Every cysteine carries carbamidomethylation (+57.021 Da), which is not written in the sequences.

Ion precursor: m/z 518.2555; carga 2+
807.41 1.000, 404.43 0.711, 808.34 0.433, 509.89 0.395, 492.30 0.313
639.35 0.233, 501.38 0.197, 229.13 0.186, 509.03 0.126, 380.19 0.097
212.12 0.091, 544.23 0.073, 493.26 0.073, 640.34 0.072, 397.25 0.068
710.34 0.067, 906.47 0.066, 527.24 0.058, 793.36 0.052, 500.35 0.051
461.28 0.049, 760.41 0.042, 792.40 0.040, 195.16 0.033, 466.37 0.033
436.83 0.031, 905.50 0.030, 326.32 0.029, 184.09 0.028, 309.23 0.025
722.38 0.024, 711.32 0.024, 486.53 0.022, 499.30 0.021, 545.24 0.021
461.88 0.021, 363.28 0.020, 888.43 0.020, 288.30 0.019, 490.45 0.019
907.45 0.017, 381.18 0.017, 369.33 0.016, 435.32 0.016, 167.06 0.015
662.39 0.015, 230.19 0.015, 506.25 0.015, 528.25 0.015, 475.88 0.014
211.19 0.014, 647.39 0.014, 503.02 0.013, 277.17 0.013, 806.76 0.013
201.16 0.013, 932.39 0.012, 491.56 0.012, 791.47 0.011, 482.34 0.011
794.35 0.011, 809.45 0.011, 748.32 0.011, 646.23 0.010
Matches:
  NNPAFGM[+15.9949]LR (99%)
Modified residues: oxidation on M7
Molecular formula: C44H70N14O13S
Share of listed intensity explained: 72%
From protein: Ubiquitin receptor RAD23 (CHLRE_08g366400v5, A0A2K3DGX6)
Location: 272-280
Measured neutral mass: 1034.496 Da
Annotated peaks:
212.12	b2-NH3
229.13	b2
309.23	b3-NH3
380.19	b4-NH3
381.18	b4-NH3 isotope
397.25	b4
404.43	y7²⁺
461.28	y8²⁺
492.30	y4
493.26	y4 isotope
509.03	precursor-H2O²⁺
527.24	b5-NH3
528.25	b5-NH3 isotope
544.23	b5
545.24	b5 isotope
639.35	y5
640.34	y5 isotope
710.34	y6
711.32	y6 isotope
807.41	y7
808.34	y7 isotope

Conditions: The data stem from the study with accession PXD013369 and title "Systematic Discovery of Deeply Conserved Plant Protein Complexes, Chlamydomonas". The specimen is from Chlamydomonas reinhardtii. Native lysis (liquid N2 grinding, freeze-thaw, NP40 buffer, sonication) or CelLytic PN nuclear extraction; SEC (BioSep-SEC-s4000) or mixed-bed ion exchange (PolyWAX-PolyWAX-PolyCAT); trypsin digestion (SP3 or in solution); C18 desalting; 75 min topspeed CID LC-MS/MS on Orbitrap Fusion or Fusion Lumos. Experimental condition: run type: fraction series; material: whole cells; fraction: 50. Proteolysis: trypsin. Fragmented using CID. Fragment tolerance: 0.5 m/z.